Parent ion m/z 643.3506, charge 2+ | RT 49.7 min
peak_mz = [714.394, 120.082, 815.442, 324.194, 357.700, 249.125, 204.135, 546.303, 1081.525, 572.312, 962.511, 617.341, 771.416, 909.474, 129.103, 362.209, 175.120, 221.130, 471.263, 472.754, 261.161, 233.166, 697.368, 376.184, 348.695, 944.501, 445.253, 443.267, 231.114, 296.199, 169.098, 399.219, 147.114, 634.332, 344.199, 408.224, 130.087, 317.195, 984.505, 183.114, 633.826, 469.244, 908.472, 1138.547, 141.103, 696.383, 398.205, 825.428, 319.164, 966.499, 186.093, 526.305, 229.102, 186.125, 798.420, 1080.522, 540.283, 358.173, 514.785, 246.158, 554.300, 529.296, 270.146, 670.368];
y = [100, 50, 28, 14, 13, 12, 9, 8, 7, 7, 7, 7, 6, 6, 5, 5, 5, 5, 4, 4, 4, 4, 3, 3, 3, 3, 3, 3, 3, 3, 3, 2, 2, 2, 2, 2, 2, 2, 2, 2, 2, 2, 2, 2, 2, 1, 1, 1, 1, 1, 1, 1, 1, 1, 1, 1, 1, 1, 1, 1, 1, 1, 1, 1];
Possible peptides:
1. (pyro)-QVLFTPATQAAR | 99%
Chemical formula: C58H92N16O17
Monoisotopic mass: 1284.6826 Da
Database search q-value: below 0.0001
Precursor neutral mass: 1284.687 Da
Assignments:
y1 +R: 175.120
y2 +A: 246.158
y3 +A: 317.195
y4 +Q: 445.253
y5 +T: 546.303
y6 +A: 617.341
y7 +P: 714.394
y7^2: 357.700
y8 +T: 815.442
y8^2: 408.224
y9 +F: 962.511
b3 +(pyro)-QVL: 324.194
b4 +F: 471.263
b5 +T: 572.312
y7-H2O: 696.383
y7-NH3: 697.368
y7-H2O^2: 348.695
y8-NH3: 798.420
y8-H2O^2: 399.219
y9-H2O: 944.501
y9-H2O^2: 472.754
y10-H2O^2: 529.296
b5-H2O: 554.300
a2: 183.114
a3: 296.199
a4: 443.267
internal-PA-CO: 141.103
internal-PA: 169.098
internal-FT-CO: 221.130
internal-FT-H2O: 231.114
internal-LF-CO: 233.166
internal-FT: 249.125
internal-LF: 261.161
internal-TPA: 270.146
internal-LFT-H2O: 344.199
internal-LFT: 362.209
internal-PATQ: 398.205
internal-PATQA: 469.244
internal-PATQAA: 540.283
immonium F: 120.082

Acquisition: Digestion protease: trypsin. Which instrument and fragmentation? Orbitrap Exploris 480 and HCD.